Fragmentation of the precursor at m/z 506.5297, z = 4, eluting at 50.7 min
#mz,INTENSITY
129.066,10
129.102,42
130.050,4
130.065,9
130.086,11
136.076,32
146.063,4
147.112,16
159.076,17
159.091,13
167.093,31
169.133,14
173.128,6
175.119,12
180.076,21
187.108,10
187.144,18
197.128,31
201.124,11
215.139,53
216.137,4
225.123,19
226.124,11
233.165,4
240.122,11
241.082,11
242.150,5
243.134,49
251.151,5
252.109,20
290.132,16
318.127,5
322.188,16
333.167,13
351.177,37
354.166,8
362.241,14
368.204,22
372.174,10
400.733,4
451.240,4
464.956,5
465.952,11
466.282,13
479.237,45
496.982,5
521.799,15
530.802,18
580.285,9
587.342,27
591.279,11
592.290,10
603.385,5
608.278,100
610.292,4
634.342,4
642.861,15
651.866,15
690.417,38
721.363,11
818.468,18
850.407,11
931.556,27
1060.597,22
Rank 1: [Carbamidomethyl]-HGVQELEIELQSQLSKK
Estimated confidence: 40%
Not ruled out: H[Carbamidomethyl]GVQELEIELQSQLSKK, 30%; something unlisted, 30%
Peak annotations (best match): 608.278 is b5; 215.139 is internal EL-CO; 243.134 is internal EL; 479.237 is b4; 129.102 is y1-H2O; 690.417 is y6; 351.177 is b3; 167.093 is a1; 587.342 is y10(2+); 931.556 is y8; 1060.597 is y9; 252.109 is b2; 225.123 is internal EL-H2O; 818.468 is y7; 530.802 is y9(2+); 147.112 is y1; 521.799 is y9-H2O(2+); 642.861 is y11-H2O(2+); 651.866 is y11(2+); 362.241 is y3; 466.282 is y8(2+); 333.167 is b3-H2O; 240.122 is b4(2+); 130.086 is y1-NH3; 201.124 is internal LS; 850.407 is b7; 721.363 is b6; 372.174 is internal ELE; 580.285 is a5; 354.166 is internal ELE-H2O; 173.128 is internal LS-CO; 603.385 is y5; 242.150 is internal LQ; 400.733 is y7-H2O(2+); 451.240 is a4

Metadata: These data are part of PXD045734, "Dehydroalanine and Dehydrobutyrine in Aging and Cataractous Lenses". Source species: Homo sapiens. Conditions of this sample: material: lens fiber cells; extract: urea-insoluble fraction; lens region: cortex. Enzyme: trypsin. These are HCD spectra acquired on Q Exactive.